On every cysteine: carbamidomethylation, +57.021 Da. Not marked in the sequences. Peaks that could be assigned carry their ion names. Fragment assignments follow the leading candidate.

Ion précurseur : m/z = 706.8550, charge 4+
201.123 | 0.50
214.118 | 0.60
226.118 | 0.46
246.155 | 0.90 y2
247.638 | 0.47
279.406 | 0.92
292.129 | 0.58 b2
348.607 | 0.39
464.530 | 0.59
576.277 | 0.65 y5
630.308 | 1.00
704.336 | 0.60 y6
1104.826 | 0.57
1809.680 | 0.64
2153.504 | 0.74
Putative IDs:
#1 YQQAPQVLFSHKEPPQELQNTDAR (confidence 60%)
#2 none of these (confidence 40%)
Observed mass: 2823.391 Da

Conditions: Sample origin: Elysia crispata. Enzyme: trypsin. Tandem mass spectra were obtained on Q Exactive by means of HCD fragmentation.